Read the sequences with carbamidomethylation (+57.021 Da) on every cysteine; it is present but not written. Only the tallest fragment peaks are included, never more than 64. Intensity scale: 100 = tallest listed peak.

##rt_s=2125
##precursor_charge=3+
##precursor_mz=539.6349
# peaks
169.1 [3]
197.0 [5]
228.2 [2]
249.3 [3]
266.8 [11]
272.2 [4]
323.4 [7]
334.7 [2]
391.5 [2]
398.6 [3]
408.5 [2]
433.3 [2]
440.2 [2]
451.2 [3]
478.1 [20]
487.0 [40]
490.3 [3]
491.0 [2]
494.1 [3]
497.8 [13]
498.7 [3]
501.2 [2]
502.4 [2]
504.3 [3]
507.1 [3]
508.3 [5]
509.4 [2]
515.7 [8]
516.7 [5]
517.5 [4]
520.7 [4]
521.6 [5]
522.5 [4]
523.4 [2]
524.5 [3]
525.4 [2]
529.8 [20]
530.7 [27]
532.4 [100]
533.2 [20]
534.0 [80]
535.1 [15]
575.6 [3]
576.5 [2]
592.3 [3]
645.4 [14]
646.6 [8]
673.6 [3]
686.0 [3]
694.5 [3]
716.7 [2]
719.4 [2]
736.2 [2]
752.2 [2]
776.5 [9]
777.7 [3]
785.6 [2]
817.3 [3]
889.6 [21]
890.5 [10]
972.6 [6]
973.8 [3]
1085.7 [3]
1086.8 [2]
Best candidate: YARPVLGGSALPYPR (confident)
PTMs: none; Molecular formula: C75H117N21O19; Calculated mass: 1615.8835 Da; Matched intensity: 52%; Backbone bonds with an ion: 3 of 14; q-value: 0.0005; Neutral mass: 1615.883 Da
Ions assigned:
- 272.2: y2
- 532.4: y4
- 266.8: y4 2+
- 645.4: y5
- 972.6: b10
- 487.0: b10 2+
- 1085.7: b11
- 673.6: b13 2+
- 534.0: p-H2O 3+
- 533.2: y4 13C
- 646.6: y5 13C
- 973.8: b10 13C
- 1086.8: b11 13C

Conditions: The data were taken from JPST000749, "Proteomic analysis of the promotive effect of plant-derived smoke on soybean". The sample: organism: Glycine max (soybean). Cleaved with trypsin. Note that the instrument was LTQ Orbitrap. The fragment scans are low resolution (about ±0.5 m/z).